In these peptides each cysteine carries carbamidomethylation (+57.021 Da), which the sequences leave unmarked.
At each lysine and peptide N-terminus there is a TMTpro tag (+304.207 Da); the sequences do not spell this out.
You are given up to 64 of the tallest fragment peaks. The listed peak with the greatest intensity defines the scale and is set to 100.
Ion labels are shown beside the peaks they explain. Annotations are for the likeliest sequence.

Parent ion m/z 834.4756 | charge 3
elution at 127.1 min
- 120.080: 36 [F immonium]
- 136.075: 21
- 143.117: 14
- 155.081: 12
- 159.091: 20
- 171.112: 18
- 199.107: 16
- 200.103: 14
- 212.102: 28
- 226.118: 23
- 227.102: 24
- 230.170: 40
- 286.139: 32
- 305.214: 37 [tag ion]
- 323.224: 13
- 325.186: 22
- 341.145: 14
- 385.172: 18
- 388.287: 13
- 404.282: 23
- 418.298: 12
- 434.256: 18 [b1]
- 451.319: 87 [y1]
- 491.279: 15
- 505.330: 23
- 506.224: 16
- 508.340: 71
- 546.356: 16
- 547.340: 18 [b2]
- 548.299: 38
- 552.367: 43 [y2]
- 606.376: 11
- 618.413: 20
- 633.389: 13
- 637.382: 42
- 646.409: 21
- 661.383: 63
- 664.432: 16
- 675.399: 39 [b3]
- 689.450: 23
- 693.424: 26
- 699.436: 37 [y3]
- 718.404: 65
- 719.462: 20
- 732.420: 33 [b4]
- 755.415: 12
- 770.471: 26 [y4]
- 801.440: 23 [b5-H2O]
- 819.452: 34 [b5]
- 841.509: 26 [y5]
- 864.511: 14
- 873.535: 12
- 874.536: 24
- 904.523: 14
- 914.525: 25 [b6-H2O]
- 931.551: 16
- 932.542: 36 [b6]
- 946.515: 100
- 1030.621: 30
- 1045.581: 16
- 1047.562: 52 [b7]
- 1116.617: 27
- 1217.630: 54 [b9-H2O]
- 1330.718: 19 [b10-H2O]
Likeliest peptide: ELQGSLDSTLAQLAAFTK
Reliability: 0.99
Modified residues: only the fixed ones
Molecular formula: C99[13C]14H187N23[15N]4O35
Precursor error: +0.6 ppm
Matched intensity: 36%
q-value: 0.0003
Protein's organism: Mus musculus
Order not shown by the fragments: S8-L13

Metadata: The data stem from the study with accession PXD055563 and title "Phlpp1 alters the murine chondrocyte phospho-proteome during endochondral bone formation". The material is from Mus musculus. Experimental condition: material: chondrocytes; extract: total protein (unenriched); fraction: 02. Proteins were subjected to digestion with trypsin. Source instrument: Orbitrap Fusion Lumos.